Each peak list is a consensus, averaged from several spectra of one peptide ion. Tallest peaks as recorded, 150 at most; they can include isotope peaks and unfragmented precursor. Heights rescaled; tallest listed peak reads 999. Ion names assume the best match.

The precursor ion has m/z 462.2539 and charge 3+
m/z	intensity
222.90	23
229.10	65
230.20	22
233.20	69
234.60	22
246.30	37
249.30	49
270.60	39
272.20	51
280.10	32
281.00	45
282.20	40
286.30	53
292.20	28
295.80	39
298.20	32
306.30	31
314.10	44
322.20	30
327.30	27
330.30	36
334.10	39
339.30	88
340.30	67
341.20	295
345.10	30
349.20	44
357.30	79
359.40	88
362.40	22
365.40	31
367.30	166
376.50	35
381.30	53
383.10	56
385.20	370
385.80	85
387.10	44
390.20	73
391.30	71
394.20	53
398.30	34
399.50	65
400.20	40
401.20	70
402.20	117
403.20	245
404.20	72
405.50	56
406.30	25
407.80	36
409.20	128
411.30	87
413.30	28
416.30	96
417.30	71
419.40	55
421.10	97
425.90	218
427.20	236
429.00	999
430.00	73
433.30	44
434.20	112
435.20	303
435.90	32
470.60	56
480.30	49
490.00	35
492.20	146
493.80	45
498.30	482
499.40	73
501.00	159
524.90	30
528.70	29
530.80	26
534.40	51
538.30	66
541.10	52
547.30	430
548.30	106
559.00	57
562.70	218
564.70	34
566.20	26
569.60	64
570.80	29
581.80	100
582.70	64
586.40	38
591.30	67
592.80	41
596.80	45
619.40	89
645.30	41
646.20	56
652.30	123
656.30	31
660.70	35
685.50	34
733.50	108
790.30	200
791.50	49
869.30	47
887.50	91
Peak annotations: y5 (547.30), y6 +W (733.50), y6^2+ (367.30), y7 +G (790.30), y8 +P (887.50), y9^2+ +I (501.00), b2 +LD (229.10), b4 +GV (385.20), b5 +I (498.30), b7 +PG (652.30), y8-H2O^2+ (435.20), b5 isotope (499.40), y5 isotope (548.30)
Proposed sequence: LDGVIPGWTEGLK, probability 0.99
Modified residues: none
Calculated monoisotopic mass: 1383.7398 Da
Share of listed intensity explained: 28%
Cleavages seen: 6 of 12
Protein: FKBP-type peptidyl-prolyl cis-trans isomerase FkpA (fkpA, P45523)
Residues: 195-207
Taxon: Escherichia coli

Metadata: The sample analysed here came from Escherichia coli. How were the ions fragmented? By CID. Low-resolution MS/MS; allow 0.5 m/z on fragment masses.